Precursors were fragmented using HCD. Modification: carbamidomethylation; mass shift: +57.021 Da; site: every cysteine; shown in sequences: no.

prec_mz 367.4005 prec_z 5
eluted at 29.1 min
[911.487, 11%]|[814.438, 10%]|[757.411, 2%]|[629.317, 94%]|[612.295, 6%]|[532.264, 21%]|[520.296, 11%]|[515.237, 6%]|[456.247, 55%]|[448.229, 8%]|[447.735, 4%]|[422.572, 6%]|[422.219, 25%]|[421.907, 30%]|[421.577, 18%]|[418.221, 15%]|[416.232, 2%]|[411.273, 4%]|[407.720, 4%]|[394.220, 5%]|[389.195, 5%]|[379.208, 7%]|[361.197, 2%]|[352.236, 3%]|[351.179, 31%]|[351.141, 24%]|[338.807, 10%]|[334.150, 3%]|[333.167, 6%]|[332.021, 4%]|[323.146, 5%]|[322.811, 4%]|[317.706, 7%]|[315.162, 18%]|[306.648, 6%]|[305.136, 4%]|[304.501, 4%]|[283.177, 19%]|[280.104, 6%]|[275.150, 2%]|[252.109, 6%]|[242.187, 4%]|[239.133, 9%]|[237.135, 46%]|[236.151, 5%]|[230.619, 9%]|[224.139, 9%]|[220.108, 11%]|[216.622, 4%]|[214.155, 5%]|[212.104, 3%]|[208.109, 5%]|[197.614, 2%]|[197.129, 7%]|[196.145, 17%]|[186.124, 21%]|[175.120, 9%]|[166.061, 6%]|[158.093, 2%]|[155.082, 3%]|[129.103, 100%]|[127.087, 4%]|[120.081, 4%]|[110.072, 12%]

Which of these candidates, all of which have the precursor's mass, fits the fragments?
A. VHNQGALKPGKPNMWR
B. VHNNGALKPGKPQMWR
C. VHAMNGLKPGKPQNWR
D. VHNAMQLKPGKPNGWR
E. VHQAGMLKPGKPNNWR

Candidate D. b and y ions that find a matching peak: 4 for A, 4 for B, 4 for C, 17 for D and 5 for E.

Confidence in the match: firm, 99%
Peak assignments: 175.120 = y1, 361.197 = y2, 418.221 = y3, 532.264 = y4, 629.317 = y5, 315.162 = y5^2, 757.411 = y6, 379.208 = y6^2, 814.438 = y7, 407.720 = y7^2, 911.487 = y8, 456.247 = y8^2, 304.501 = y8^3, 520.296 = y9^2, 237.135 = b2, 351.179 = b3, 422.219 = b4, 158.093 = y1-NH3, 515.237 = y4-NH3, 612.295 = y5-NH3, 306.648 = y5-NH3^2, 447.735 = y8-NH3^2, 333.167 = b3-H2O, 334.150 = b3-NH3, 394.220 = a4, 127.087 = int. PG-CO, 155.082 = int. PG, 186.124 = int. GK, 212.104 = int. PN, 242.187 = int. LK, 252.109 = int. HN, 283.177 = int. KPG, 323.146 = int. HNA, 411.273 = int. KPGK, 110.072 = H immonium